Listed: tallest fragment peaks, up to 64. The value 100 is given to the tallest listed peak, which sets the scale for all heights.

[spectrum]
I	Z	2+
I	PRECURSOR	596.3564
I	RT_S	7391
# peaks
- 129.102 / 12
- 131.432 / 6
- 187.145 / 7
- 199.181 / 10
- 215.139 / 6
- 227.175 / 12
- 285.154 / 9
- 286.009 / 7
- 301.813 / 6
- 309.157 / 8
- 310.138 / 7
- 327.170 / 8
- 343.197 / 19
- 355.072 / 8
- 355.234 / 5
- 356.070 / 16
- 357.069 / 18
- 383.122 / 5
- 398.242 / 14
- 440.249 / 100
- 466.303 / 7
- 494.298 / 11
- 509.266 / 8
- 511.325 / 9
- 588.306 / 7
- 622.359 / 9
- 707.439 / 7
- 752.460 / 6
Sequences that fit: {"ILGNLLQPPNL": "near certain"}
Formula: C55H94N14O15; Mass error: -3.4 ppm; Share of listed intensity explained: 58%; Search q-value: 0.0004; Protein: Bifunctional coenzyme A synthase (Coasy, G3HLX5); Residues: 339-349; Protein's organism: Cricetulus griseus; Measured neutral mass: 1190.698 Da; Specificity: one end was not made by the enzyme; Order taken from the database: G3-N4, L6-Q7, P9-L11
Assigned peaks: a_2 at 199.181; b_2 at 227.175; internal LGN at 285.154; internal PPN at 309.157; y_3 at 343.197; internal LLQ at 355.234; b_4 at 398.242; y_4 at 440.249; b_5-NH3 at 494.298; b_5 at 511.325; b_7 at 752.460

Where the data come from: The sample was prepared from Cricetulus griseus. Experimental condition: strain: CHO-K1 (monoclonal antibody producing); material: cells; medium: SFM-II; treatment: 37 °C (no shift). Enzyme used for proteolysis: trypsin. These are HCD spectra acquired on Orbitrap Eclipse.